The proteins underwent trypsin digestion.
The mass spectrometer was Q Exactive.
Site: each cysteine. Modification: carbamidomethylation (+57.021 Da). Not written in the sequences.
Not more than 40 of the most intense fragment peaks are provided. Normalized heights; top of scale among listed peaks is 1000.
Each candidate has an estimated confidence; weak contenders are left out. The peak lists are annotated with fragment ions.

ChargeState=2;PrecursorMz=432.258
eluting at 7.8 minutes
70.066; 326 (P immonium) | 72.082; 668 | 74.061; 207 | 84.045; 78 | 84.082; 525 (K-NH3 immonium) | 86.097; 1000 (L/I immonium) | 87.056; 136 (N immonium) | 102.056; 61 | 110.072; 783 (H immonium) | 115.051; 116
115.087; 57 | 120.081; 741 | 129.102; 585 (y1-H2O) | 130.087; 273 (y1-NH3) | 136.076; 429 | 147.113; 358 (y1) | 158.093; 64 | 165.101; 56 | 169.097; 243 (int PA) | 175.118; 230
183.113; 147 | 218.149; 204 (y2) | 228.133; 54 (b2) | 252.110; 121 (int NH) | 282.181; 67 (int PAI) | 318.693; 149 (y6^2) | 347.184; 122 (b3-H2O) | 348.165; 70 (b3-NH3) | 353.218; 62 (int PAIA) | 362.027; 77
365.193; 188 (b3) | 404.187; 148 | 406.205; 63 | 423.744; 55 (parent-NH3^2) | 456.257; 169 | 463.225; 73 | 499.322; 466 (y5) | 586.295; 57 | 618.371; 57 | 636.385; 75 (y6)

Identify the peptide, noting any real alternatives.
LNHPAIAK - 98%

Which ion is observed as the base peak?
What appears at m/z 86.097 is L/I immonium, namely the immonium ion of leucine or isoleucine.

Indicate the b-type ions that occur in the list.
b2 and b3.

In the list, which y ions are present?
y1, y2, y5 and y6.

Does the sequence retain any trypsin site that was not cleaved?
Missed sites: 0.